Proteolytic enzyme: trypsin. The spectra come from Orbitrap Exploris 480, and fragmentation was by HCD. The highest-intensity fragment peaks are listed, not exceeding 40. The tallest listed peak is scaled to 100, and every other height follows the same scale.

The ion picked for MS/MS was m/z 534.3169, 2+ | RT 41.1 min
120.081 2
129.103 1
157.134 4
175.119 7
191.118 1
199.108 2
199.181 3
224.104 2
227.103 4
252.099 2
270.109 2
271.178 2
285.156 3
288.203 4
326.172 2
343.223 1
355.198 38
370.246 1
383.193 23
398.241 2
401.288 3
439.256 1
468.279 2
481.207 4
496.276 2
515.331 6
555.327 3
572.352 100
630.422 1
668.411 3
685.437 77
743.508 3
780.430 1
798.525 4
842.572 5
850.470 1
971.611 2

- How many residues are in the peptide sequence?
  It has 10 residues.

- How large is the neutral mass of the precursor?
  Subtract 1.00728 from the m/z and multiply the result by 2: 1066.619 Da.

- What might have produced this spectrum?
  (pyro)-QSAIIGNILR
Confidence in the match: firm
Other possibilities: none close

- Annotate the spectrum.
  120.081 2 ?
129.103 1 ?
157.134 4 ?
175.119 7 y1
191.118 1 ?
199.108 2 ?
199.181 3 ?
224.104 2 ?
227.103 4 ?
252.099 2 b3-18
270.109 2 b3
271.178 2 y2-17
285.156 3 internal-IGN
288.203 4 y2
326.172 2 ?
343.223 1 y6^2
355.198 38 a4
370.246 1 ?
383.193 23 b4
398.241 2 internal-IIGN
401.288 3 y3
439.256 1 ?
468.279 2 a5
481.207 4 ?
496.276 2 b5
515.331 6 y4
555.327 3 y5-17
572.352 100 y5
630.422 1 ?
668.411 3 y6-17
685.437 77 y6
743.508 3 ?
780.430 1 b8
798.525 4 y7
842.572 5 ?
850.470 1 ?
971.611 2 ?

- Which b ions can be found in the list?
  b3, b4, b5 and b8.

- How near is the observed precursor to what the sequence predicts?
  We calculate m/z 534.3140, so the error is +5.4 ppm.

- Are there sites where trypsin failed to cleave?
  No, none.

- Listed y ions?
  y1, y2, y3, y4, y5, y6 and y7.